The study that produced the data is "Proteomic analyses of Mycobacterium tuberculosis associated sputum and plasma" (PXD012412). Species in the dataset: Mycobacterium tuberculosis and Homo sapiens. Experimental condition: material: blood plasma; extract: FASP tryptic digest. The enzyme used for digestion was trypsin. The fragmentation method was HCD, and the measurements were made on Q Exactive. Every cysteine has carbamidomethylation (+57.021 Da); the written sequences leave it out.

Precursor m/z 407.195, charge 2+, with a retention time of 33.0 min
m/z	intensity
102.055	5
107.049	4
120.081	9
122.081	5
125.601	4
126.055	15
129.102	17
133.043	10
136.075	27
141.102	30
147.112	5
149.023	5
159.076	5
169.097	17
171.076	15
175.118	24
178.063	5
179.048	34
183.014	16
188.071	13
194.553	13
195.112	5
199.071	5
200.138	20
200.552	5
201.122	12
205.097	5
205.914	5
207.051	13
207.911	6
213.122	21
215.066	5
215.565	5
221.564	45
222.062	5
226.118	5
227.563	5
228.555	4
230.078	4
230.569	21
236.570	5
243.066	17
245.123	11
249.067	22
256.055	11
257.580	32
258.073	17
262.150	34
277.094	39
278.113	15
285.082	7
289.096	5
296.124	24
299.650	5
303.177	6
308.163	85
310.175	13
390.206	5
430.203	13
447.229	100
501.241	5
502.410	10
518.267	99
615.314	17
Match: [Gln->pyro-Glu]-QSPQSGAR - 99%
Modifications: cyclisation to pyroglutamate on the N-terminus
Molecular formula: C32H52N12O13
Calculated monoisotopic mass: 812.3777 Da
Share of listed intensity explained: 29%
Protein match: V-set and transmembrane domain-containing protein 2A (VSTM2A, Q8TAG5)
Protein positions: 207-214
Residues the ladder does not order: Q1-S2, G6-A7
Fragment annotation: 171.076 [a2] | 175.118 [y1] | 199.071 [b2] | 278.113 [b3-H2O] | 296.124 [b3] | 299.650 [y6-NH3 2+] | 303.177 [y3] | 308.163 [y6 2+] | 390.206 [y4] | 501.241 [y5-NH3] | 518.267 [y5] | 615.314 [y6]